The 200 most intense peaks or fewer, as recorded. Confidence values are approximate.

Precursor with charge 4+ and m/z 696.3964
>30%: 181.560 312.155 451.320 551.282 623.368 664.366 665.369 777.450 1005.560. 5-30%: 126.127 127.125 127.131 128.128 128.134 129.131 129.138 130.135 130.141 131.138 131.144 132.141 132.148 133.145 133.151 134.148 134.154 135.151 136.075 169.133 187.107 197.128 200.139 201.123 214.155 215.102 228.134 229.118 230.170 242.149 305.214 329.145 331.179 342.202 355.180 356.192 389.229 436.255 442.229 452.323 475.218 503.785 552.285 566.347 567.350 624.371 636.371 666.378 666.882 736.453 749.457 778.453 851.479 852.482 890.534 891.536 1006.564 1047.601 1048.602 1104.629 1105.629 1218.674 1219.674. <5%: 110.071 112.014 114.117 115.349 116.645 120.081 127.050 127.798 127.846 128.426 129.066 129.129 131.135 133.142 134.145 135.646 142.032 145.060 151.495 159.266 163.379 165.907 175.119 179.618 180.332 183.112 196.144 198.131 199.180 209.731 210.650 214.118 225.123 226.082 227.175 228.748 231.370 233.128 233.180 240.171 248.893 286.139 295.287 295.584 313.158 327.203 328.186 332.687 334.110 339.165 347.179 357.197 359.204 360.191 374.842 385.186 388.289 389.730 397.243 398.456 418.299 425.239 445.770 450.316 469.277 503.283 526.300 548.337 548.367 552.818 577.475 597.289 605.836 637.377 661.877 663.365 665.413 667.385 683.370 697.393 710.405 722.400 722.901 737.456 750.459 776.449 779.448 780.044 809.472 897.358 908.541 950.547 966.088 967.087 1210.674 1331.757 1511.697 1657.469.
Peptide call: [TMTpro]-MDLILDVNIQIYPVDLGDK[TMTpro]
Confidence: high, 99%
Mods: a TMTpro tag on the N-terminus and a TMTpro tag on K19
Calculated mass: 2781.5483 Da
Bonds covered: 17 of 18
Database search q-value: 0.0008
From protein: DNA-directed RNA polymerases I, II, and III subunit RPABC3 (POLR2H, P52434)
Precursor neutral mass: 2781.556 Da
Residues the ladder does not order: Q10-I11
Fragment assignments: reporter 126.13; reporter 127.13; reporter 127.13; reporter 128.13; reporter 128.13; reporter 129.13; reporter 129.13; reporter 129.14; reporter 130.14; reporter 130.14; reporter 131.14; reporter 131.14; reporter 131.14; reporter 132.14; reporter 132.15; reporter 133.14; reporter 133.15; reporter 133.15; reporter 134.15; reporter 134.15; reporter 134.15; reporter 135.15; Y immonium 136.08; internal PV-CO 169.13; internal DV-CO 187.11; internal PV 197.13; internal PV+i 198.13; internal LI-CO 199.18; internal NI-CO 200.14; internal DL-CO 201.12; internal VN 214.12; internal IQ-CO 214.16; internal DV 215.10; internal LI 227.18; internal NI 228.13; internal DL 229.12; internal IQ 242.15; internal DLG 286.14; whole tag 305.21; internal PVD 312.16; internal PVD+i 313.16; internal VNI 327.20; internal LDV 328.19; internal DVN 329.15; internal DLI 342.20; internal NIQ 356.19; internal NIQ+i 357.20; internal YPV 360.19; internal PVDL 425.24; b(1) 436.26; internal LDVN 442.23; y(1) 451.32; y(1)+i 452.32; internal NIQI 469.28; internal YPVD 475.22; y(2)-H2O 548.34; b(2) 551.28; b(2)+i 552.29; y(2) 566.35; y(2)+i 567.35; internal PVDLGD 597.29; y(8)^2 605.84; y(3) 623.37; y(3)+i 624.37; a(3) 636.37; a(3)+i 637.38; b(3) 664.37; b(3)+i 665.37; b(3)+2i 666.38; b(3)+3i 667.39; y(4) 736.45; y(4)+i 737.46; a(4) 749.46; a(4)+i 750.46; b(4) 777.45; b(4)+i 778.45; y(5) 851.48; y(5)+i 852.48; b(5) 890.53; b(5)+i 891.54; y(6) 950.55; b(6) 1005.56; b(6)+i 1006.56; y(7) 1047.60; y(7)+i 1048.60; b(7) 1104.63; b(7)+i 1105.63; y(8) 1210.67; b(8) 1218.67; b(8)+i 1219.67; b(9) 1331.76

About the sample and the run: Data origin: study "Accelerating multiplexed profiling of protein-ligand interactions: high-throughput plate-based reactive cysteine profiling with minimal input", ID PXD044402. The sample originates from Homo sapiens. Recorded for this sample: strain: HEK293T; material: cell lysate; extract: DBIA-labelled cysteine peptides, streptavidin enrichment. Proteolysis was carried out with trypsin. Peptides were fragmented with HCD and the spectra were recorded on Orbitrap Eclipse.